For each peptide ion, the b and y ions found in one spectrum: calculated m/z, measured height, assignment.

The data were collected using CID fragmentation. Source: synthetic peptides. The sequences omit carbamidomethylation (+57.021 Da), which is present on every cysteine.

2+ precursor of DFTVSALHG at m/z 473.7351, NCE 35
199.113 1 y4(2+)
213.098 6 y2
263.103 37 b2
292.164 1 y6(2+)
326.182 9 y3
342.687 9 y7(2+)
364.150 30 b3
397.219 14 y4
416.222 5 y8(2+)
436.219 19 b8(2+)
463.219 17 b4
484.251 72 y5
550.251 9 b5
583.320 45 y6
621.288 4 b6
684.367 100 y7
734.372 4 b7
831.436 1 y8
871.431 1 b8

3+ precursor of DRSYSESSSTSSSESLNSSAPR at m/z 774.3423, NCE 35
272.135 25 b2
272.172 25 y2
343.209 25 y3
372.704 1 y7(2+)
413.172 1 b7(2+)
416.220 1 y8(2+)
430.241 11 y4
500.204 2 b9(2+)
517.273 10 y5
522.231 2 b4
524.257 1 y10(2+)
550.728 3 b10(2+)
567.773 1 y11(2+)
594.244 3 b11(2+)
609.263 2 b5
611.289 2 y12(2+)
631.316 21 y6
637.760 1 b12(2+)
661.813 5 y13(2+)
681.276 5 b13(2+)
705.329 5 y14(2+)
738.305 3 b6
744.400 10 y7
745.797 13 b14(2+)
748.845 4 y15(2+)
789.314 4 b15(2+)
825.337 4 b7
831.432 20 y8
845.856 15 b16(2+)
900.398 1 y18(2+)
902.877 17 b17(2+)
912.369 4 b8
946.393 10 b18(2+)
960.474 6 y9
981.930 6 y19(2+)
989.909 74 b19(2+)
999.401 5 b9
1025.428 100 b20(2+)
1025.446 100 y20(2+)
1047.506 7 y10
1073.954 3 b21(2+)
1100.449 3 b10
1103.496 1 y21(2+)
1134.539 3 y11
1187.481 2 b11
1221.571 1 y12
1274.513 1 b12
1322.618 1 y13
1361.545 1 b13
1409.650 1 y14
1490.588 1 b14
1577.620 1 b15
1690.704 1 b16

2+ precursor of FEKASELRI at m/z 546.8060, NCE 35
265.668 1 y4(2+)
277.118 10 b2
282.145 1 b5(2+)
288.203 6 y2
401.287 40 y3
403.208 1 b7(2+)
405.213 7 b3
408.751 100 y7(2+)
473.272 8 y8(2+)
476.250 22 b4
481.259 28 b8(2+)
530.330 9 y4
563.282 2 b5
617.362 50 y5
688.399 80 y6
692.325 17 b6
805.409 2 b7
816.494 31 y7
945.536 1 y8
961.510 1 b8

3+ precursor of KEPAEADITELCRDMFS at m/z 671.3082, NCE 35
253.118 5 y2
258.145 1 b2
278.142 1 b5(2+)
328.147 1 y5(2+)
355.198 2 b3
371.174 1 b7(2+)
384.159 2 y3
408.162 1 y6(2+)
426.235 2 b4
427.716 3 b8(2+)
478.240 2 b9(2+)
499.186 3 y4
529.226 3 y8(2+)
555.277 3 b5
599.304 11 b11(2+)
626.314 3 b6
636.292 59 y10(2+)
655.287 6 y5
679.319 1 b12(2+)
729.324 1 y12(2+)
741.341 3 b7
757.369 6 b13(2+)
814.883 20 b14(2+)
815.317 20 y6
829.363 2 y14(2+)
854.425 3 b8
877.890 4 y15(2+)
880.403 100 b15(2+)
928.402 5 y7
953.937 26 b16(2+)
955.473 3 b9
1057.444 1 y8
1084.516 1 b10
1158.492 1 y9
1197.600 1 b11
1386.603 1 y11

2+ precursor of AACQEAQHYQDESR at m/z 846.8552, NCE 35
262.151 13 y2
303.112 3 b3
391.194 32 y3
431.171 2 b4
448.688 1 b8(2+)
467.704 1 y7(2+)
506.221 18 y4
530.219 1 b9(2+)
560.213 11 b5
594.249 1 b10(2+)
631.250 11 b6
634.279 35 y5
651.762 1 b11(2+)
695.803 8 y11(2+)
716.283 1 b12(2+)
759.309 14 b7
775.818 52 y12(2+)
797.342 74 y6
811.337 12 y13(2+)
896.368 39 b8
934.401 100 y7
1059.431 32 b9
1062.460 32 y8
1133.497 56 y9
1187.490 19 b10
1262.540 22 y10
1302.517 45 b11
1390.598 6 y11
1431.559 19 b12
1518.591 3 b13
1550.629 1 y12

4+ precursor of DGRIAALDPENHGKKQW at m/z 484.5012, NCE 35
165.082 1 b3(2+)
173.056 1 b2
197.120 1 y4(3+)
205.097 1 y1
216.127 1 y5(3+)
231.129 1 y3(2+)
257.143 3 b5(2+)
261.814 1 y6(3+)
292.661 8 b6(2+)
295.176 1 y4(2+)
323.687 1 y5(2+)
329.157 2 b3
333.156 1 y2
349.203 22 b7(2+)
375.193 76 y9(3+)
406.717 46 b8(2+)
413.535 30 y10(3+)
430.546 1 b12(3+)
442.241 4 b4
449.238 3 y7(2+)
449.553 3 b13(3+)
455.243 1 b9(2+)
461.251 1 y3
474.909 6 y12(3+)
492.251 1 b14(3+)
498.588 1 y13(3+)
513.278 15 b5
519.764 1 b10(2+)
536.283 1 y14(3+)
562.286 100 y9(2+)
576.786 1 b11(2+)
577.636 1 b16(3+)
584.315 42 b6
588.316 1 y15(3+)
589.346 1 y4
607.324 3 y16(3+)
619.799 50 y10(2+)
645.315 1 b12(2+)
646.367 1 y5
673.826 1 b13(2+)
676.341 23 y11(2+)
697.399 9 b7
711.860 16 y12(2+)
747.378 1 y13(2+)
783.426 1 y6
801.921 1 b15(2+)
812.426 12 b8
897.469 1 y7
909.479 1 b9

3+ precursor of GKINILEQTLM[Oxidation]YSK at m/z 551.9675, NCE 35
186.124 11 b2
199.108 4 y3(2+)
207.129 1 b4(2+)
234.145 9 y2
272.625 4 y4(2+)
299.208 4 b3
320.213 15 b6(2+)
329.167 19 y5(2+)
379.691 29 y6(2+)
384.734 28 b7(2+)
397.208 30 y3
413.251 8 b4
443.721 51 y7(2+)
448.764 32 b8(2+)
499.287 65 b9(2+)
508.242 44 y8(2+)
526.335 63 b5
544.244 100 y4
555.830 2 b10(2+)
564.784 31 y9(2+)
621.326 16 y10(2+)
629.347 28 b11(2+)
639.419 45 b6
657.328 79 y5
678.347 13 y11(2+)
710.879 39 b12(2+)
734.889 15 y12(2+)
754.395 56 b13(2+)
758.375 55 y6
768.461 34 b7
886.434 27 y7
896.520 11 b8
997.568 14 b9
1015.477 15 y8
1110.652 1 b10

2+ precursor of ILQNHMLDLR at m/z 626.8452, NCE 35
175.119 1 y1
227.175 2 b2
288.203 74 y2
324.181 1 y5(2+)
355.234 2 b3
369.192 1 b6(2+)
392.710 1 y6(2+)
403.230 4 y3
425.734 1 b7(2+)
449.732 2 y7(2+)
469.277 2 b4
483.247 1 b8(2+)
513.761 11 y8(2+)
516.314 6 y4
570.303 12 y9(2+)
606.336 9 b5
647.354 8 y5
737.376 7 b6
784.413 8 y6
850.460 6 b7
898.456 12 y7
965.487 100 b8
1026.515 8 y8
1078.571 3 b9
1139.599 1 y9

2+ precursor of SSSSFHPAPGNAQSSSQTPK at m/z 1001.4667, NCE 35
345.213 2 y3
349.135 1 b4
473.272 1 y4
478.217 2 b10(2+)
496.204 1 b5
524.257 1 y10(2+)
535.239 1 b11(2+)
560.304 2 y5
601.294 4 y12(2+)
633.263 37 b6
636.813 1 y13(2+)
647.336 2 y6
678.302 1 b14(2+)
685.339 6 y14(2+)
721.818 1 b15(2+)
730.315 3 b7
734.368 6 y7
753.868 9 y15(2+)
765.334 2 b16(2+)
801.353 30 b8
827.403 3 y16(2+)
829.364 1 b17(2+)
862.427 5 y8
870.919 6 y17(2+)
879.888 5 b18(2+)
898.405 1 b9
914.435 8 y18(2+)
933.464 5 y9
955.427 1 b10
957.951 2 y19(2+)
1047.506 2 y10
1069.470 3 b11
1104.528 2 y11
1140.507 3 b12
1201.581 53 y12
1268.565 4 b13
1272.618 8 y13
1355.597 2 b14
1369.671 100 y14
1442.630 2 b15
1506.729 3 y15
1529.661 1 b16
1653.798 1 y16
1657.720 2 b17
1740.830 3 y17
1758.768 7 b18
1855.821 1 b19

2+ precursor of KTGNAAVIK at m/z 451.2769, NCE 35
147.113 26 y1
201.111 22 b4(2+)
230.150 12 b2
251.173 8 y5(2+)
260.197 56 y2
272.148 5 b6(2+)
287.171 2 b3
308.195 4 y6(2+)
321.682 14 b7(2+)
336.706 17 y7(2+)
359.265 31 y3
378.224 13 b8(2+)
387.229 23 y8(2+)
401.214 35 b4
472.251 1 b5
501.340 8 y5
543.289 13 b6
615.382 4 y6
642.357 100 b7
672.404 50 y7
755.441 56 b8
773.452 34 y8

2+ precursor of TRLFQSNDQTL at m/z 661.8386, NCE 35
233.150 6 y2
258.156 2 b2
361.208 1 y3
371.240 1 b3
476.235 1 y4
481.738 1 b8(2+)
518.309 9 b4
590.278 1 y5
596.291 100 b10(2+)
611.315 1 y10(2+)
646.367 13 b5
677.310 5 y6
733.399 3 b6
805.369 4 y7
847.442 5 b7
952.437 1 y8
962.469 7 b8
1065.521 3 y9
1090.528 12 b9
1191.575 4 b10

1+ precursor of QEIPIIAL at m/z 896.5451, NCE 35
258.108 1 b2
316.223 3 y3
371.193 12 b3
429.307 1 y4
468.245 3 b4
526.360 100 y5
581.329 29 b5
639.444 12 y6
694.413 72 b6
765.451 59 b7
768.487 1 y7